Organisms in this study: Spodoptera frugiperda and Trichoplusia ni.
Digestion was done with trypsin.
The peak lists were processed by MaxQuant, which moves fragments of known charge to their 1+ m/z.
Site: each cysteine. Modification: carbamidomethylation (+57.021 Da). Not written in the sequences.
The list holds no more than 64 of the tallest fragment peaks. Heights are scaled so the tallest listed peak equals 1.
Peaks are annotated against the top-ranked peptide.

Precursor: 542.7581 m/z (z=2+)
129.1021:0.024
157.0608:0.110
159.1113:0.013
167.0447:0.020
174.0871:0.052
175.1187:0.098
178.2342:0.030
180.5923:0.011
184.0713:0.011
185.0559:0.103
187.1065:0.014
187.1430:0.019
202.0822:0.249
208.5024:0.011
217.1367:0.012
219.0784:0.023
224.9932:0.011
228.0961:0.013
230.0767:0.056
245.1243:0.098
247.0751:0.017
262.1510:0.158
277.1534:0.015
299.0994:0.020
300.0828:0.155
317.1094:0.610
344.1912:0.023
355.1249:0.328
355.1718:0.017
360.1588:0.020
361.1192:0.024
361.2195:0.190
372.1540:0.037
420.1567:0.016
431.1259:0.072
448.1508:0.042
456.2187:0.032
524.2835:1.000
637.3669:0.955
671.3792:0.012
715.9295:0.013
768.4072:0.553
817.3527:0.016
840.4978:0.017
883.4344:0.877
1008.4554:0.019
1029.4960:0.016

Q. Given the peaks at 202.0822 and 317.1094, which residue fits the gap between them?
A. The gap equals 115.0272 and corresponds to aspartate (D), which has a residue mass of 115.0269.

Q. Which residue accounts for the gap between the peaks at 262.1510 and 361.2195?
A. The observed gap, 99.0685, agrees with the residue mass of valine (V), 99.0684.

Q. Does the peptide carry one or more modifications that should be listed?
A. No.

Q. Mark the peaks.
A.
175.1187	y1 +R
262.1510	y2 +S
361.2195	y3 +V
524.2835	y4 +Y
637.3669	y5 +L
768.4072	y6 +M
883.4344	y7 +D
202.0822	b2 +SN
317.1094	b3 +D
448.1508	b4 +M
245.1243	y2-NH3
344.1912	y3-NH3
184.0713	b2-H2O
185.0559	b2-NH3
299.0994	b3-H2O
300.0828	b3-NH3
431.1259	b4-NH3
174.0871	a2
420.1567	a4
159.1113	int. VS-CO
187.1065	int. VS
219.0784	int. DM-CO
230.0767	int. ND
247.0751	int. DM
277.1534	int. LY
360.1588	int. DML
361.1192	int. NDM

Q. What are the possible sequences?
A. SNDMLYVSR (confidence 99%)

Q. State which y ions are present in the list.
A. y1, y2, y3, y4, y5, y6 and y7.

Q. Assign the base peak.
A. Peak m/z 524.2835 -> y4: the last 4 residues (YVSR), charge 1+.

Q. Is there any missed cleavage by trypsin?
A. No.